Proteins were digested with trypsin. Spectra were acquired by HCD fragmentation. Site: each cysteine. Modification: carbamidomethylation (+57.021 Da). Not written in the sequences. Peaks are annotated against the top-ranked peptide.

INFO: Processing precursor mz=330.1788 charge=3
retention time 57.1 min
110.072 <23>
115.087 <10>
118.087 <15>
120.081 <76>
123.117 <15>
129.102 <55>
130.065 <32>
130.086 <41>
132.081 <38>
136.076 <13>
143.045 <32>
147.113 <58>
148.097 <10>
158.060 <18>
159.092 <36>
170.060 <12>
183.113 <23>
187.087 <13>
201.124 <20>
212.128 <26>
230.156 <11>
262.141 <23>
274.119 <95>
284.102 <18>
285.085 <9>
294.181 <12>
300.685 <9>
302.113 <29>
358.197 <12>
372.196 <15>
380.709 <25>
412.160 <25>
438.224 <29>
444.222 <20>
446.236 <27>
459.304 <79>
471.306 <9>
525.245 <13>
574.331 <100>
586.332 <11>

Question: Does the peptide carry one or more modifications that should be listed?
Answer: No, there is none to report.

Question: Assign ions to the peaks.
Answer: [(574.331, "y5"), (459.304, "y4"), (147.113, "y1"), (129.102, "y1-H2O"), (130.086, "y1-NH3"), (159.092, "immonium W"), (438.224, "y7++"), (380.709, "y6++"), (201.124, "a2"), (372.196, "y6-NH3++"), (230.156, "y4++")]

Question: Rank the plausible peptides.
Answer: LDWDGVRK
Assignment confidence: 0.99
Not ruled out: none

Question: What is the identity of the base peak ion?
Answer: That's y5 at m/z 574.331, in other words the last 5 residues (DGVRK), charge 1+.

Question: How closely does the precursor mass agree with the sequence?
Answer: That is an error of +0.8 ppm, since the calculated m/z is 330.1785.

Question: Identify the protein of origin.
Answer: Lysophosphatidylcholine acyltransferase 2 (LPCAT2, Q7L5N7), residues 355 to 362.

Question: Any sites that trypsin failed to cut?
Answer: 1 missed, following R7.